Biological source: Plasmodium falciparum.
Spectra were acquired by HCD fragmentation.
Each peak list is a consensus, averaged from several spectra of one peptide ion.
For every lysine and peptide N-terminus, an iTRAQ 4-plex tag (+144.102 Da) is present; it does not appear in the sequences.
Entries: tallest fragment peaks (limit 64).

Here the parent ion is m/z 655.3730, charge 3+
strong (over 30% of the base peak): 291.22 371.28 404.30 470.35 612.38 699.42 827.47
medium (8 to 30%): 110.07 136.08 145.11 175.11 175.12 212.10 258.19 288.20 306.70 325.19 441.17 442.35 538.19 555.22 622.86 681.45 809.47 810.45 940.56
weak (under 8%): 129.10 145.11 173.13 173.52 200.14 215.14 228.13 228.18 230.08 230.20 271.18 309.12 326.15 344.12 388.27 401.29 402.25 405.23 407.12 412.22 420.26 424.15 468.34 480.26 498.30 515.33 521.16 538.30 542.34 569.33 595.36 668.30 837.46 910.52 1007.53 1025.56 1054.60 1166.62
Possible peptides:
1) ILVPNNDNIQSPNIIR	confident
Calculated mass: 1963.0973 Da; Intensity explained: 71%
Fragment assignments: y1 at 175.12, y2 at 288.20, y3 at 401.29, y4 at 515.33, y5 at 612.38, y5^2+ at 306.70, y6 at 699.42, y7 at 827.47, y8 at 940.56, y9 at 1054.60, b1 at 258.19, b2 at 371.28, b3 at 470.35, b5 at 681.45, b7 at 910.52, y2-17 at 271.18, y4-17 at 498.30, y5-17 at 595.36, y7-18 at 809.47, y7-17 at 810.45, y7-18^2+ at 405.23, b8-17 at 1007.53, a1 at 230.20, a3 at 442.35, int NI-28 at 200.14, int PN at 212.10, int NI at 228.13, int ND at 230.08, int PNI at 325.19, int PNN at 326.15, int NND at 344.12, int SPNI at 412.22, int PNND at 441.17, int PNNDN at 555.22, int PNNDNI at 668.30, cleaved tag at 145.11